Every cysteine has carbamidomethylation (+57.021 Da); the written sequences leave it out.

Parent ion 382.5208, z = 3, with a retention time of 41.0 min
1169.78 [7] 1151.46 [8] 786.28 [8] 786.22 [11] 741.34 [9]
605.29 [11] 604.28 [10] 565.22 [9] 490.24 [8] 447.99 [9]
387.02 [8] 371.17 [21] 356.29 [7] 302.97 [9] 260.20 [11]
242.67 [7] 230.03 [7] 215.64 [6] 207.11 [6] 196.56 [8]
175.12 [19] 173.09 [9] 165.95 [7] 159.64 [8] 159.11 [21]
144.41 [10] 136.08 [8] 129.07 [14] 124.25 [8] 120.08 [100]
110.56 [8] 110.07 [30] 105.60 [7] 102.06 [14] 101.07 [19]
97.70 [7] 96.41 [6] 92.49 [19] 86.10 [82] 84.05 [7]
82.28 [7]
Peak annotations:
- 175.12: y1 +R
- 490.24: y3 +WE
- 604.28: y4 +N
- 741.34: y5 +H
- 371.17: y5^2+
- 207.11: a2
- 102.06: E immonium
- 110.07: H immonium
- 120.08: F immonium
Proposed peptide: FSVAHNWER
How sure: 98%
Elemental formula: C52H72N16O14; Matched intensity: 37%; Bond coverage: 4 of 8; From protein: UDP-glucuronosyltransferase (LOC115582280, A0A671U416); Position in protein: 175-183; Order not fixed by the main ion series: F1-A4, W7-E8

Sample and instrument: Species sampled: Sparus aurata. Digestion was done with trypsin. The instrument in this experiment was Q Exactive.